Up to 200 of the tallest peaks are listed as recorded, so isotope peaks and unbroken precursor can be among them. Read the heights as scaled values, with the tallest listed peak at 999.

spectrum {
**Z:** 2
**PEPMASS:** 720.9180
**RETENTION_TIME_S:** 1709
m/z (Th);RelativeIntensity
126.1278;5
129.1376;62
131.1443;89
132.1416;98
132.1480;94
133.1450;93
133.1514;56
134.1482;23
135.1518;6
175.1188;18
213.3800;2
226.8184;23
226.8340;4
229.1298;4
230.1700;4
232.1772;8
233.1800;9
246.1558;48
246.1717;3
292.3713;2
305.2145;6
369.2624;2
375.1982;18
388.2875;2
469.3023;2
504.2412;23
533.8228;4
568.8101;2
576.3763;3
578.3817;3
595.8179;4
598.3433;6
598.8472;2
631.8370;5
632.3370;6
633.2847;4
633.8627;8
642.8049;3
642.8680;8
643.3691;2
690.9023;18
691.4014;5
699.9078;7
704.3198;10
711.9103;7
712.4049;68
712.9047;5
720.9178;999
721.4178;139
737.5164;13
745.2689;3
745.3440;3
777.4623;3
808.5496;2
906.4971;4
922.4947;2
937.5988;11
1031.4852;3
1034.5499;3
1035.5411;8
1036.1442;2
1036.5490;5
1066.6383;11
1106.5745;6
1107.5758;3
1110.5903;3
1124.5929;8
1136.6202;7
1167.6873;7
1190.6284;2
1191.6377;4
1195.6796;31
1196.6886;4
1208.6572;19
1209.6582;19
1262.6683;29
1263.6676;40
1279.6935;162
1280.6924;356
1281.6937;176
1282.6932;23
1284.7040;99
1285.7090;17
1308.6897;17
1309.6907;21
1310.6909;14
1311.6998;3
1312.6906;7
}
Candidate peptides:
- (+304.21)-K(+304.21)AEEEAR	confident
Modified residues: a TMTpro tag on the N-terminus and a TMTpro tag on K1; Elemental formula: C49[13C]14H107N13[15N]4O20; Calculated mass: 1439.8229 Da; Matched intensity: 62%; Residues whose order the peaks leave open: none
Annotated peaks: 126.1278: tag reporter; 129.1376: tag reporter; 131.1443: tag reporter; 132.1416: tag reporter; 132.1480: tag reporter; 133.1450: tag reporter; 133.1514: tag reporter; 134.1482: tag reporter; 135.1518: tag reporter; 175.1188: y1; 229.1298: y2-NH3; 246.1558: y2; 305.2145: whole tag; 375.1982: y3; 504.2412: y4; 533.8228: b4++; 598.3433: b5++; 598.8472: b5++ isotope; 633.2847: y5; 633.8627: b6++; 704.3198: y6; 711.9103: precursor-H2O++; 712.4049: precursor-NH3++; 712.9047: precursor-NH3++ isotope; 720.9178: precursor++; 721.4178: precursor++ isotope; 737.5164: b1; 808.5496: b2; 937.5988: b3; 1066.6383: b4; 1167.6873: a5; 1195.6796: b5; 1196.6886: b5 isotope

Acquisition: Proteolytic enzyme: trypsin. Data acquired on Orbitrap Fusion Lumos.